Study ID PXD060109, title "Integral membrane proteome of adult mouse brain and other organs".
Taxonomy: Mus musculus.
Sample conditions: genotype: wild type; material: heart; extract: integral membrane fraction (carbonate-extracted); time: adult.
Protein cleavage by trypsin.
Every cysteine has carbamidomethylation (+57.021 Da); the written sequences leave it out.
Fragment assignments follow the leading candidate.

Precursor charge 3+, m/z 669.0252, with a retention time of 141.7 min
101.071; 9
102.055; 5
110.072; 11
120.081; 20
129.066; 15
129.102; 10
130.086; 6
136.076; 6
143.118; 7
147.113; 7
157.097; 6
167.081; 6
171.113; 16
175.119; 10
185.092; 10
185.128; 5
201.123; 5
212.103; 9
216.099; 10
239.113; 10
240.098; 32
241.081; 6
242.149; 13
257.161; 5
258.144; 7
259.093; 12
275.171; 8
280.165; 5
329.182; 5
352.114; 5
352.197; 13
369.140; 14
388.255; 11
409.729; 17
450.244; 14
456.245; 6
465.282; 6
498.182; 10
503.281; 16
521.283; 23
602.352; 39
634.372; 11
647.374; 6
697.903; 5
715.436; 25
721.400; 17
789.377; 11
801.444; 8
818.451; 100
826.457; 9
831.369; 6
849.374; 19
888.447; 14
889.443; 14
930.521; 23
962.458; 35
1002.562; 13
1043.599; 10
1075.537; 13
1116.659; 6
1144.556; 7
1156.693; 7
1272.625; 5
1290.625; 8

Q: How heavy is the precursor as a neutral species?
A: That works out to 2004.054 Da: (m/z − 1.00728) × 3.

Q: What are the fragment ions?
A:
y1: 147.113
y2: 275.171
y3: 388.255
y4: 503.281
y5: 602.352
y6: 715.436
y8: 930.521
y9: 1043.599
y10: 1156.693
y11^2: 647.374
y12^2: 697.903
b2: 240.098
b3: 369.140
b4: 498.182
b7: 849.374
b8: 962.458
b9: 1075.537
b11: 1290.625
y1-H2O: 129.102
y1-NH3: 130.086
y2-H2O: 257.161
y2-NH3: 258.144
y7-NH3: 826.457
b3-NH3: 352.114
b7-H2O: 831.369
b10-H2O: 1144.556
b11-H2O: 1272.625
a2: 212.103
int(LS): 201.123
int(SQ): 216.099
int(TH): 239.113
int(EE-H2O): 241.081
int(EE): 259.093
int(LSQ): 329.182
int(ITH): 352.197
int(QIVD): 456.245
int(ITHL): 465.282
imm(Q): 101.071
imm(E): 102.055
imm(H): 110.072

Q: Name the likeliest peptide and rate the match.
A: [Gln->pyro-Glu]-QQEEITHLLSQIVDLQK
Probability correct: 99%
Another precursor seems to contribute: VAAFDLDGVLALPSIAGAFR [z=3] - b2 171.113, y1 175.119, b3 242.149, y4 450.244, y5 521.283, y7 721.400, b8 789.377, y8 818.451, b9 888.447